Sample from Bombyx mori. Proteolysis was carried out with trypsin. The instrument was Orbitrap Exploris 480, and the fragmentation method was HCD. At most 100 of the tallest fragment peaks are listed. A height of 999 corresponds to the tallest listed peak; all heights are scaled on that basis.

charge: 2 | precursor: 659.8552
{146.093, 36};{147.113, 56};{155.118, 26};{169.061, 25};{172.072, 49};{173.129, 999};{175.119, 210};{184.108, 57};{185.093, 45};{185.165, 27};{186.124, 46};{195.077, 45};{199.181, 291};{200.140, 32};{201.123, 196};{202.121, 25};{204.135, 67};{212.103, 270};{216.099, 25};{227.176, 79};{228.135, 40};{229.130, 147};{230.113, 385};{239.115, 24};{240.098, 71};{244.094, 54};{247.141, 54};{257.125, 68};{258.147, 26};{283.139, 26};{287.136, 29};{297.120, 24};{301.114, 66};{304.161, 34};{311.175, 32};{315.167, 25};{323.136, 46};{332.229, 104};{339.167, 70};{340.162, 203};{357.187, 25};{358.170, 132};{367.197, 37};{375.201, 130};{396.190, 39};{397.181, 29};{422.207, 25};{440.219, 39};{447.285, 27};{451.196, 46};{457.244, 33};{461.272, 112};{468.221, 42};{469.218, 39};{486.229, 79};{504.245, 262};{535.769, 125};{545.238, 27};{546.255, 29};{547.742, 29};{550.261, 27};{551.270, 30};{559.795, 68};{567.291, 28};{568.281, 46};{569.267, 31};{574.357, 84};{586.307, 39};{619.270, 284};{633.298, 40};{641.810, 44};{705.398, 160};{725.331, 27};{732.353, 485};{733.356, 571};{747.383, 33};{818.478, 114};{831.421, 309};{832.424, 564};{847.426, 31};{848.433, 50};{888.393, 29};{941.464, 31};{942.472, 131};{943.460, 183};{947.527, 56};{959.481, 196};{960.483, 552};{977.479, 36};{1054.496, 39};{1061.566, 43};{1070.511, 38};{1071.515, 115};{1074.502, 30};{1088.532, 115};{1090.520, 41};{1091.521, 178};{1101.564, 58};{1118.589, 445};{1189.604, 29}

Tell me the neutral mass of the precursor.
1317.696 Da = 2 × (m/z − 1.00728).

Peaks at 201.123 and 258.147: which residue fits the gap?
The step is 57.024; glycine (G) has residue mass 57.021 and matches it.

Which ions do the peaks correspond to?
147.113,y1+
173.129,a2+
201.123,b2+
258.147,b3+
301.114,int. GNE
315.167,int. EGK
332.229,y3+
461.272,y4+
559.795,y10++
574.357,y5+
705.398,y6+
818.478,y7+
947.527,y8+
1061.566,y9+
1101.564,y10-NH3+
1118.589,y10+

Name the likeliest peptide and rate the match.
1) TVGNEIMIEGKK (strong)
Likely interfering peptide: GATQQVIDEAER, 2+, precursor 658.83. Ions: y1+ 175.119, b3+ 230.113, y2+ 304.161, b4+ 358.170, y3+ 375.201, b5+ 486.229, y4+ 504.245, y5+ 619.270, y6+ 732.353, y7+ 831.421, y8+ 959.481